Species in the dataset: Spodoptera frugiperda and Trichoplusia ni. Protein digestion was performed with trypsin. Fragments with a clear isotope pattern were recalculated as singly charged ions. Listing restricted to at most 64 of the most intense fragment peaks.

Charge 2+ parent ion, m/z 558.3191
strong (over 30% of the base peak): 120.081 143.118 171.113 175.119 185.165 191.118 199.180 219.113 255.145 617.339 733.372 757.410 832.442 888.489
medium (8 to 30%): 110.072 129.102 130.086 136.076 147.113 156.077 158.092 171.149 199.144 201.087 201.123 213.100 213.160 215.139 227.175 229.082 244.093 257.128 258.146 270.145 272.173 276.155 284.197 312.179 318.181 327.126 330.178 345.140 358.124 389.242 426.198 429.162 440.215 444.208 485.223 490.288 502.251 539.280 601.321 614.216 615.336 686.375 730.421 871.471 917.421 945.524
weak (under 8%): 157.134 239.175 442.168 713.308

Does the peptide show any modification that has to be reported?
None.

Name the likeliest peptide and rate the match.
GLIVDQTIEK (prob. 99%)

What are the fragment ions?
m/z 147.11: y1
m/z 276.16: y2
m/z 389.24: y3
m/z 490.29: y4
m/z 733.37: y6
m/z 832.44: y7
m/z 945.52: y8
m/z 171.11: b2
m/z 284.20: b3
m/z 129.10: y1-H2O
m/z 130.09: y1-NH3
m/z 258.15: y2-H2O
m/z 601.32: y5-NH3
m/z 143.12: a2
m/z 345.14: DQT internal
m/z 444.21: VDQT internal

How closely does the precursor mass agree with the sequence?
That is an error of +0.2 ppm, since the calculated m/z is 558.3190.

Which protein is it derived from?
Protein numb isoform X1 (LOC118265470, A0A9R0CYY9, Spodoptera frugiperda), residues 144 to 153 (other genes whose proteins hold it: 2).

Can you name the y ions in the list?
y1, y2, y3, y4, y6, y7 and y8.

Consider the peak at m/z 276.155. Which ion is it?
Identity of m/z 276.155: y2 - the last 2 residues (EK), charge 1+.